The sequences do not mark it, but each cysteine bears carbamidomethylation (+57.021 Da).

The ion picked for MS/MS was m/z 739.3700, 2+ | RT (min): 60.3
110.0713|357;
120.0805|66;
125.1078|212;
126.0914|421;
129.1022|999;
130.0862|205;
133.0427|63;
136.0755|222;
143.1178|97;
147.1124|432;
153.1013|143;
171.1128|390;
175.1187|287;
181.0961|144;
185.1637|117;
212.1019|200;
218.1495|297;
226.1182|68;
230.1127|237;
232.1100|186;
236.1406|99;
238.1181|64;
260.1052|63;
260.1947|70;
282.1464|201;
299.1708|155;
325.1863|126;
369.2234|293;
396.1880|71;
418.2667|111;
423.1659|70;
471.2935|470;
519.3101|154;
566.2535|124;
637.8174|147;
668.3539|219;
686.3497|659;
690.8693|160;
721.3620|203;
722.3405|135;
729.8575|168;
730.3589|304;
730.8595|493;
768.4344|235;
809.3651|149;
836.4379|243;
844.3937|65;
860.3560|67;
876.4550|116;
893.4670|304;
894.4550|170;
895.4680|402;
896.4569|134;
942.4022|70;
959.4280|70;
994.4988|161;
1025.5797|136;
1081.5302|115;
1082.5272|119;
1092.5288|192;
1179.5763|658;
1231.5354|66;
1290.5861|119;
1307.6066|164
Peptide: [Acetyl]-KQSTDEEVTSLAK
Conf.: firm, 99%
PTMs: acetylation on the N-terminus
Theoretical neutral mass: 1476.7308 Da
Precursor mass error: -3.6 ppm
Share of listed intensity explained: 39%
Protein: Transcription elongation factor A protein 1 (TCEA1, P23193)
Location: 55-67
Organism: Homo sapiens
Assignments: 147.1124 [y(1)]; 218.1495 [y(2)]; 418.2667 [y(4)]; 519.3101 [y(5)]; 876.4550 [y(8)]; 1092.5288 [y(10)]; 1179.5763 [y(11)]; 1307.6066 [y(12)]; 171.1128 [b(1)]; 299.1708 [b(2)]; 860.3560 [b(7)]; 959.4280 [b(8)]; 129.1022 [y(1)-H2O]; 130.0862 [y(1)-NH3]; 1290.5861 [y(12)-NH3]; 282.1464 [b(2)-NH3]; 942.4022 [b(8)-NH3]; 143.1178 [a(1)]; 730.3589 [precursor-H2O(2+)]; 730.8595 [precursor-NH3(2+)]

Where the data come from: Taxon: Homo sapiens. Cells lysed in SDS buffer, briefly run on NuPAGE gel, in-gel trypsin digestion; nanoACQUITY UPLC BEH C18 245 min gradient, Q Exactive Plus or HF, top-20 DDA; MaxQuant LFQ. Digestion of the proteins employed trypsin. Ion dissociation was performed by HCD.